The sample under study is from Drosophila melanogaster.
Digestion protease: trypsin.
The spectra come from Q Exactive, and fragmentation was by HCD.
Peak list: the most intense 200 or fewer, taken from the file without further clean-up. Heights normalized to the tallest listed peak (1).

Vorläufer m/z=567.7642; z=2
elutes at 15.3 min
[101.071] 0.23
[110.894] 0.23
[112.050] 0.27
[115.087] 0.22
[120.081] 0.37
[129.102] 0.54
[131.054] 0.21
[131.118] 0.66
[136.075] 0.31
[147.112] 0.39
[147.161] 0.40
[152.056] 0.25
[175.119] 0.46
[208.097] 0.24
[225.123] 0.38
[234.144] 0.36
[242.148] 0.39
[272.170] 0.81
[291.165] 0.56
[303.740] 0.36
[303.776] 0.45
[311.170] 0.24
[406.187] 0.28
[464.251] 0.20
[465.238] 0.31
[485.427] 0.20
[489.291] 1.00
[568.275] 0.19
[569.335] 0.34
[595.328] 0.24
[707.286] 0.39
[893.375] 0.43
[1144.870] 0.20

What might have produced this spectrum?
LQSVGDEDGSK (90%)

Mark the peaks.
{"147.112": "y1+", "234.144": "y2+", "291.165": "y3+", "406.187": "y4+", "707.286": "y7+", "893.375": "y9+", "242.148": "b2+", "129.102": "y1-H2O+", "225.123": "b2-NH3+", "311.170": "b3-H2O+", "101.071": "imm. Q"}